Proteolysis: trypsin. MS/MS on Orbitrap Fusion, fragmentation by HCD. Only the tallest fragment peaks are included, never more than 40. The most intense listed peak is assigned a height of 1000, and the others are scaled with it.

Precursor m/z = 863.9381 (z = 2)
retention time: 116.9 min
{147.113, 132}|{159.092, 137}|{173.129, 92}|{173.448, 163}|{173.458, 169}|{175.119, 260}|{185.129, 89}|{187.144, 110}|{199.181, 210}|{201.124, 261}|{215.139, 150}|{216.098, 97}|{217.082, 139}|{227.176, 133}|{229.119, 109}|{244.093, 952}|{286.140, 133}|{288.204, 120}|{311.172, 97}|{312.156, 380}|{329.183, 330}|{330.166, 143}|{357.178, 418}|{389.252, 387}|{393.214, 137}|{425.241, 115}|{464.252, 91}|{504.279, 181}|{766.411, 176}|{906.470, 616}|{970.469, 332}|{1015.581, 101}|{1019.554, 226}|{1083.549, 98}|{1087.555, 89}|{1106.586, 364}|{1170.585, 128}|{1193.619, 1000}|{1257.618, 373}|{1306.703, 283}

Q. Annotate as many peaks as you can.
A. [(1193.62, "y11-CH4SO"), (244.09, "b3"), (906.47, "y8-CH4SO"), (357.18, "b4"), (389.25, "y3"), (312.16, "int. DTL-H2O"), (1257.62, "y11"), (1106.59, "y10-CH4SO"), (970.47, "y8"), (329.18, "a4"), (1306.70, "y12-CH4SO"), (175.12, "y1"), (1019.55, "y9-CH4SO"), (504.28, "y4"), (766.41, "y6"), (330.17, "int. DTL"), (1170.59, "y10"), (288.20, "y2"), (1083.55, "y9"), (216.10, "a3")]

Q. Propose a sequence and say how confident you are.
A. GDALISSLGM(+15.99)YVDTLR
Confidence in the match: 99%
Other contenders: none

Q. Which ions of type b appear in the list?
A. b3 and b4.

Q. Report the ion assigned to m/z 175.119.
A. m/z 175.119 is assigned as y1, that is, the last residue (R), charge 1+.

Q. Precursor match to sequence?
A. The computed m/z is 863.9376; the error is therefore +0.5 ppm.

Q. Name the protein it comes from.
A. Fusobacterium outer membrane protein family (HMPREF0397_1154, D5RD69), residues 1475 to 1490.